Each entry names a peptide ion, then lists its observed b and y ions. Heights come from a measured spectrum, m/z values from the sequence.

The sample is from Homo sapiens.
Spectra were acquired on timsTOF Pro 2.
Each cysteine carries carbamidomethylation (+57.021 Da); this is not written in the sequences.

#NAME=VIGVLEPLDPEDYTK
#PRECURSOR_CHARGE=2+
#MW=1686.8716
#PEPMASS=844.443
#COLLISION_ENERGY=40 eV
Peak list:
270.18 (71.4%) "b3"
369.25 (59.9%) "b4"
411.22 (97.9%) "y3"
482.33 (89.1%) "b5"
526.25 (68.7%) "y4"
611.38 (100.0%) "b6"
708.43 (60.5%) "b7"
752.35 (76.9%) "y6"
867.37 (55.8%) "y7"
936.54 (65.3%) "b9"
980.46 (60.5%) "y8"
1077.51 (86.4%) "y9"
1206.55 (39.5%) "y10"
1319.64 (45.6%) "y11"
1475.73 (48.3%) "y13"

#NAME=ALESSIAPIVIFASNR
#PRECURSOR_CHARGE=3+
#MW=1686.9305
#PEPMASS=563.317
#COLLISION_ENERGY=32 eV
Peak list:
376.19 (56.1%) "y3"
447.23 (97.0%) "y4"
594.30 (83.3%) "y5"
601.32 (68.2%) "b6"
672.36 (78.0%) "b7"
707.38 (55.3%) "y6"
806.45 (100.0%) "y7"
919.54 (78.8%) "y8"
981.56 (59.1%) "b10"
1016.59 (38.6%) "y9"
1087.63 (51.5%) "y10"

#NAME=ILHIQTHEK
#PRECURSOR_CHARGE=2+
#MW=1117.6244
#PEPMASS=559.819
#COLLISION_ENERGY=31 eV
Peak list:
227.18 (100.0%) "b2"
364.23 (80.5%) "b3"
413.21 (69.2%) "y3"
477.32 (89.3%) "b4"
642.32 (67.3%) "y5"
706.42 (63.5%) "b6"
755.40 (64.2%) "y6"
892.46 (57.2%) "y7"
1005.55 (56.6%) "y8"

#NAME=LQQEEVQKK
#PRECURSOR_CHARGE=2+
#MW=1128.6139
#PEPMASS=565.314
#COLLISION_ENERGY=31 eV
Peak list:
499.25 (100.0%) "b4"
727.36 (99.2%) "b6"
760.42 (78.3%) "y6"
888.48 (57.4%) "y7"
1016.54 (75.2%) "y8"

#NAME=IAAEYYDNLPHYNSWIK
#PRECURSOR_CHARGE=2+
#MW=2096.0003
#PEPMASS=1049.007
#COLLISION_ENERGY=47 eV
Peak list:
385.21 (25.4%) "b4"
548.27 (26.8%) "b5"
647.35 (54.1%) "y5"
711.33 (34.6%) "b6"
826.36 (45.6%) "b7"
940.40 (22.8%) "b8"
1044.53 (100.0%) "y8"
1053.49 (40.1%) "b9"
1271.65 (21.7%) "y10"
1287.60 (56.6%) "b11"
1450.66 (39.7%) "b12"

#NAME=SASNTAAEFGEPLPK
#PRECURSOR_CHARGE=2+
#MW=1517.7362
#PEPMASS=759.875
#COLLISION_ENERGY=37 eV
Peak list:
360.15 (86.0%) "b4"
454.30 (72.5%) "y4"
461.20 (100.0%) "b5"
732.32 (38.0%) "b8"
787.43 (46.8%) "y7"
987.51 (5.8%) "y9"
1058.55 (67.2%) "y10"
1065.45 (25.7%) "b11"
1159.60 (29.2%) "y11"
1360.67 (25.7%) "y13"

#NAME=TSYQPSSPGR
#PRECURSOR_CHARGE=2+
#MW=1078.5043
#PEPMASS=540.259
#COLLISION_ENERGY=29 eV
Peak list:
329.19 (33.1%) "y3"
352.15 (39.7%) "b3"
416.23 (22.9%) "y4"
480.21 (18.0%) "b4"
503.26 (22.5%) "y5"
577.26 (13.8%) "b5"
600.31 (100.0%) "y6"
728.37 (25.9%) "y7"
751.33 (29.1%) "b7"
891.43 (12.5%) "y8"
978.46 (13.2%) "y9"

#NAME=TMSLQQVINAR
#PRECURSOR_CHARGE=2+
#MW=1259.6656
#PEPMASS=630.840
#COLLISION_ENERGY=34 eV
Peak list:
233.10 (66.5%) "b2"
561.27 (69.0%) "b5"
572.35 (91.2%) "y5"
700.41 (100.0%) "y6"
788.40 (62.6%) "b7"
828.47 (72.2%) "y7"
941.55 (38.0%) "y8"
1028.58 (50.0%) "y9"

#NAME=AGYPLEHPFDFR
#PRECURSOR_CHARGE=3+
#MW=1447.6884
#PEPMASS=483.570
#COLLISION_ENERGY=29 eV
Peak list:
322.19 (88.3%) "y2"
341.17 (57.4%) "y5²⁺"
409.70 (69.5%) "y6²⁺"
437.21 (94.6%) "y3"
474.22 (92.8%) "y7²⁺"
530.76 (71.3%) "y8²⁺"
579.29 (56.9%) "y9²⁺"
584.28 (41.3%) "y4"
660.82 (60.5%) "y10²⁺"
681.34 (74.5%) "y5"
689.33 (100.0%) "y11²⁺"
818.39 (47.1%) "y6"
947.44 (43.0%) "y7"
1157.57 (14.4%) "y9"

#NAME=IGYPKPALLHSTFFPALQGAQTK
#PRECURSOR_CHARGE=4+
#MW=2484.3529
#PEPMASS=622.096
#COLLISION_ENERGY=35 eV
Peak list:
334.18 (36.0%) "b3"
447.26 (65.7%) "y4"
457.26 (100.0%) "y9²⁺"
504.28 (84.0%) "y5"
559.32 (81.2%) "b5"
589.34 (78.3%) "b11²⁺"
632.34 (51.4%) "y6"
639.86 (61.7%) "b12²⁺"
713.40 (94.9%) "b13²⁺"
745.42 (45.7%) "y7"
786.93 (68.6%) "b14²⁺"
870.98 (85.2%) "b16²⁺"
879.98 (54.3%) "y16²⁺"
913.51 (61.1%) "y9"
953.58 (52.0%) "b9"
1278.72 (30.3%) "b12"

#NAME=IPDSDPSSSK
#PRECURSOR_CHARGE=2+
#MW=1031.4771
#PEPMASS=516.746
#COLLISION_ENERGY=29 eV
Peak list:
505.26 (100.0%) "y5"
528.23 (83.1%) "b5"
707.32 (89.2%) "y7"
822.35 (55.9%) "y8"
919.40 (55.4%) "y9"

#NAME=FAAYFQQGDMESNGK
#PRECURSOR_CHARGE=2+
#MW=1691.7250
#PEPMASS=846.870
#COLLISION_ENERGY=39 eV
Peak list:
219.11 (39.6%) "b2"
290.15 (51.8%) "b3"
318.18 (17.0%) "y3"
405.21 (52.0%) "y4"
453.21 (54.1%) "b4"
534.25 (39.7%) "y5"
600.28 (48.3%) "b5"
665.29 (59.8%) "y6"
728.34 (52.5%) "b6"
780.32 (28.3%) "y7"
837.34 (100.0%) "y8"
856.40 (38.1%) "b7"
913.42 (6.6%) "b8"
965.40 (26.8%) "y9"
1028.45 (31.5%) "b9"
1093.46 (70.0%) "y10"
1159.49 (19.1%) "b10"
1240.53 (48.8%) "y11"
1288.53 (20.1%) "b11"
1375.56 (12.6%) "b12"
1403.59 (15.3%) "y12"
1474.63 (11.9%) "y13"
1489.61 (13.3%) "b13"
1545.66 (8.5%) "y14"
1546.63 (5.5%) "b14"

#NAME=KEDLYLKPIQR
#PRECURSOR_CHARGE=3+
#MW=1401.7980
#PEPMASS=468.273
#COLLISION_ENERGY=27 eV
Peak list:
257.16 (29.2%) "y4²⁺"
303.18 (26.6%) "y2"
373.17 (32.4%) "b3"
416.26 (32.7%) "y3"
459.28 (23.5%) "y7²⁺"
486.26 (20.1%) "b4"
513.31 (100.0%) "y4"
515.82 (16.9%) "y8²⁺"
573.34 (21.4%) "y9²⁺"
637.86 (30.6%) "y10²⁺"
641.41 (19.4%) "y5"
649.32 (19.0%) "b5"
754.49 (18.0%) "y6"
762.40 (22.9%) "b6"
890.50 (19.1%) "b7"
917.56 (25.1%) "y7"
1030.64 (18.6%) "y8"

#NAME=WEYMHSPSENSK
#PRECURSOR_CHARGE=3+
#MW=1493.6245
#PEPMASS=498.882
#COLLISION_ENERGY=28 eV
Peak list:
316.13 (38.9%) "b2"
417.67 (52.1%) "b6²⁺"
443.21 (100.0%) "y8²⁺"
564.26 (58.8%) "y5"
590.26 (50.6%) "y10²⁺"
654.78 (32.6%) "y11²⁺"
661.32 (48.3%) "y6"
748.35 (91.4%) "y7"
834.32 (57.7%) "b6"